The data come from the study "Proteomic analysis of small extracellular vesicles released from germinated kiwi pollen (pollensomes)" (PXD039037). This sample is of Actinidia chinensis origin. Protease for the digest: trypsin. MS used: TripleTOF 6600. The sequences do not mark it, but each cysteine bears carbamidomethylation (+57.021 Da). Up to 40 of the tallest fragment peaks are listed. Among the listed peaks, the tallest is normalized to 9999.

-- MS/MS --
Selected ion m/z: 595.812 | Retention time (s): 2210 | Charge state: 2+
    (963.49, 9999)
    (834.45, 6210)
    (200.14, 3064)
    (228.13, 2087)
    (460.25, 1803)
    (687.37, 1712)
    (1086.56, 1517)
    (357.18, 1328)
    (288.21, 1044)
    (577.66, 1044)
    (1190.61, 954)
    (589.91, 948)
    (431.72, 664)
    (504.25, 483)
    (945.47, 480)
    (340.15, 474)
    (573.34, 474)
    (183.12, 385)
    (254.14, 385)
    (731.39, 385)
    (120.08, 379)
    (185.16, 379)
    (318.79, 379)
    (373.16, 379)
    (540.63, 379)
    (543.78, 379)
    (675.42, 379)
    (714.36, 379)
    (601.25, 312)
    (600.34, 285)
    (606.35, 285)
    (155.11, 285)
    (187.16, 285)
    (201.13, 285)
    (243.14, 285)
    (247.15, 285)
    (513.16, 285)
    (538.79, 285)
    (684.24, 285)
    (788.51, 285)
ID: NLEFNLGDLR
Confidence: 0.99
Alternative assignments: -
Modified residues: none
Elemental formula: C52H83N15O17
Matched intensity: 74%
Bonds covered: 7 of 9
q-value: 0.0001
Fragment matches: 120.08 is Imm-F | 200.14 is a2 | 228.13 is b2 | 288.21 is y2 | 340.15 is b3-NH3 | 357.18 is b3 | 460.25 is y4 | 504.25 is b4 | 538.79 is y9++ | 573.34 is y5 | 687.37 is y6 | 714.36 is b6-NH3 | 834.45 is y7 | 945.47 is y8-H2O | 963.49 is y8 | 1190.61 is prec